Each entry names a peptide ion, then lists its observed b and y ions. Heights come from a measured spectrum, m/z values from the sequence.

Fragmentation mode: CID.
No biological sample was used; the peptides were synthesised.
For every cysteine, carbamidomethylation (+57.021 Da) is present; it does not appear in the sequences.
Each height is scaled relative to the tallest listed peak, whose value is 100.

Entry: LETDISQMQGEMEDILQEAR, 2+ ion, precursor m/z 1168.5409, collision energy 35
1961.883  9 = b17+
1877.873  3 = y16+
1833.824  13 = b16+
1764.789  38 = y15+
1720.740  19 = b15+
1677.757  16 = y14+
1607.656  8 = b14+
1549.698  47 = y13+
1492.629  13 = b13+
1418.658  44 = y12+
1363.587  9 = b12+
1290.599  100 = y11+
1233.578  21 = y10+
1232.546  16 = b11+
1111.999  3 = y19++
1104.535  61 = y9+
1103.504  8 = b10+
1047.478  19 = y18++
1046.482  19 = b9+
996.954  5 = y17++
973.495  32 = y8+
939.440  8 = y16++
918.424  17 = b8+
882.898  6 = y15++
844.452  40 = y7+
839.382  2 = y14++
787.383  12 = b7+
775.353  2 = y13++
729.425  22 = y6+
709.833  2 = y12++
659.325  4 = b6+
617.293  11 = y10++
616.341  50 = y5+
572.293  10 = b5+
503.257  24 = y4+
459.209  5 = b4+
375.199  7 = y3+

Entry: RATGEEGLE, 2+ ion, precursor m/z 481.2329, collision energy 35
814.405  100 = b8+
734.320  3 = y7+
701.321  21 = b7+
644.300  21 = b6+
633.273  2 = y6+
515.257  9 = b5+
447.209  7 = y4+
407.706  49 = b8++
351.164  7 = b7++
329.193  2 = b3+
322.654  18 = b6++
318.166  7 = y3+
261.145  5 = y2+
228.146  3 = b2+
148.060  23 = y1+

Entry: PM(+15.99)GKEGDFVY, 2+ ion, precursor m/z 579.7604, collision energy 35
1061.461  4 = y9+
977.440  13 = b9+
914.425  18 = y8+
878.371  14 = b8+
731.303  27 = b7+
616.276  5 = b6+
559.254  8 = b5+
531.234  2 = y9++
489.223  100 = b9++
457.716  12 = y8++
439.689  16 = b8++
430.212  14 = b4+
428.218  2 = y3+
366.155  13 = b7++
302.117  2 = b3+
281.150  7 = y2+
245.095  8 = b2+
182.081  6 = y1+

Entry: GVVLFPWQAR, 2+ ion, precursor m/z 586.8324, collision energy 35
1016.568  1 = y8+
998.546  1 = b9+
927.509  3 = b8+
917.499  18 = y7+
804.415  68 = y6+
657.347  100 = y5+
613.371  2 = b6+
560.294  2 = y4+
516.318  67 = b5+
508.787  23 = y8++
459.253  5 = y7++
402.711  5 = y6++
374.215  1 = y3+
369.250  23 = b4+
329.177  1 = y5++
256.166  21 = b3+
246.156  2 = y2+

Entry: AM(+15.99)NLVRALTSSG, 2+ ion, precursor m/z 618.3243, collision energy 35
1073.577  6 = b10+
1017.569  14 = y10+
986.545  51 = b9+
903.526  8 = y9+
885.497  100 = b8+
790.442  29 = y8+
772.413  15 = b7+
701.376  11 = b6+
691.373  28 = y7+
582.806  10 = y11++
580.808  48 = b11++
545.275  15 = b5+
537.292  25 = b10++
535.272  10 = y6+
509.288  3 = y10++
493.776  28 = b9++
464.235  8 = y5+
452.267  4 = y9++
446.207  16 = b4+
443.252  9 = b8++
386.710  3 = b7++
351.151  23 = y4+
333.123  11 = b3+
250.103  11 = y3+
219.080  3 = b2+

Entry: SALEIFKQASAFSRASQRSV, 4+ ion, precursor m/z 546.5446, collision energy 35
917.509  2 = b8+
789.451  2 = b7+
699.380  3 = y19+++
697.860  9 = y13++
689.364  3 = b19+++
675.701  100 = y18+++
661.356  3 = b6+
647.347  1 = y6+
638.006  40 = y17+++
633.831  14 = y12++
598.313  22 = y11++
594.992  30 = y16+++
573.811  3 = b11++
557.297  16 = y15+++
554.797  13 = y10++
538.293  4 = b10++
519.278  26 = y9++
514.287  4 = b5+
512.944  1 = b14+++
508.274  6 = y14+++
494.777  9 = b9++
465.576  3 = y13+++
459.258  11 = b8++
445.744  5 = y8++
422.890  1 = y12+++
402.228  1 = y7++
401.203  4 = b4+
399.211  2 = y11+++
395.229  1 = b7++
272.160  2 = b3+
159.076  1 = b2+